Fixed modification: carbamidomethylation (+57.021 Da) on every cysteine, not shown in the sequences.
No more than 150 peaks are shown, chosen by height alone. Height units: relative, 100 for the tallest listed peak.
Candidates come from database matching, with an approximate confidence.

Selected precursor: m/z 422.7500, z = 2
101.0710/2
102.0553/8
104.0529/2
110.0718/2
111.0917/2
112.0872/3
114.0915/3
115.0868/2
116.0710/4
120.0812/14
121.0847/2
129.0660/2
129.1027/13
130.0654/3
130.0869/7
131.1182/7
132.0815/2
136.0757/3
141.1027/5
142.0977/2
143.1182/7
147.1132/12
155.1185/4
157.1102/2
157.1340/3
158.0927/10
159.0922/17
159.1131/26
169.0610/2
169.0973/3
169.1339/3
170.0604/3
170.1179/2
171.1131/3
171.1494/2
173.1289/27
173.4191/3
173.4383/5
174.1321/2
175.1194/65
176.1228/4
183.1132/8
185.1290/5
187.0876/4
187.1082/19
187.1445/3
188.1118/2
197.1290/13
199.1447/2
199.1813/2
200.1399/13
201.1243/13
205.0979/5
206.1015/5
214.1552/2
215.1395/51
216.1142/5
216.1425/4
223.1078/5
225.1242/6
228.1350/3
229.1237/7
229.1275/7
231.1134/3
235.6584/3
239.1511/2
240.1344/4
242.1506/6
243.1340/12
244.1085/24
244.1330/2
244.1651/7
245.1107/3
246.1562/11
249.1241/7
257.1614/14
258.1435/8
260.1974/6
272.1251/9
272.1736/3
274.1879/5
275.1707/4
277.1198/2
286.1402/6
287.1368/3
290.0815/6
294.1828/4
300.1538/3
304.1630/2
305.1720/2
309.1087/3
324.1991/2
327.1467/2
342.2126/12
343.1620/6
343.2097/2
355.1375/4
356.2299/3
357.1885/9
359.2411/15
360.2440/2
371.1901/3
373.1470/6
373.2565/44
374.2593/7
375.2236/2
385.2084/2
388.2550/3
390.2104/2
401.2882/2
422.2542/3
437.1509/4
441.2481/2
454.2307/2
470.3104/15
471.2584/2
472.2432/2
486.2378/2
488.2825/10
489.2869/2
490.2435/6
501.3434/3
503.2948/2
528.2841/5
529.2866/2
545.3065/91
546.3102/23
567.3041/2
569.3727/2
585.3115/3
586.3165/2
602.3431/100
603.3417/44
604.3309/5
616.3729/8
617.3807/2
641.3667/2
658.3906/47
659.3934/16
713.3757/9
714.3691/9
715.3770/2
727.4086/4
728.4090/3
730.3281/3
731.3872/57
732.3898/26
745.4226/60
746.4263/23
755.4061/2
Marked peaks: y5+ at 545.31; y1+ at 175.12; y7+ at 745.42; y6+ at 658.39; y3+ at 373.26; a2+ at 159.11; y7+ 13C at 746.43; y5+ 13C at 546.31; b2+ at 187.11; y6+ 13C at 659.39; y2-NH3+ at 257.16; y4+ at 488.28; y1-NH3+ at 158.09; GDV internal at 272.13; SIG internal at 258.14; y3+ 13C at 374.26; IGD internal at 286.14; y5-NH3+ at 528.28; y2+ at 274.19; y7-H2O+ at 727.41; SIG-H2O internal at 240.13; y1+ 13C at 176.12; y7-H2O+ 13C at 728.41; y3-NH3+ at 356.23; imm. R-NH3 at 112.09; b2-H2O+ at 169.10; y1-H2O+ at 157.11; IGDV internal at 385.21; y4+ 13C at 489.29; y5-NH3+ 13C at 529.29; y4-NH3+ at 471.26; y6-NH3+ at 641.37; b5-H2O+ at 454.23; b5+ at 472.24; b2+ 13C at 188.11
Top hit: VSIGDVVR
Match confidence: almost certain, 99%
Modified residues: none; Formula: C36H65N11O12; Calculated monoisotopic mass: 843.4814 Da; Precursor mass error: +4.8 ppm; Bond coverage: 7 of 7; Measured neutral mass: 843.485 Da; Termini: one end was not made by the enzyme; Order not fixed by the main ion series: none

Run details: Sample source (organism): Arabidopsis thaliana. Recorded for this sample: strain: T87 cell line; material: cultured cells; genotype: stably expressing 3xFLAG-10xHis-NRPE1 and GFP; extract: anti-FLAG affinity purified Pol V complex; medium: JPL3 medium. Digestion enzyme: trypsin. Acquisition details: instrument Q Exactive, fragmentation HCD.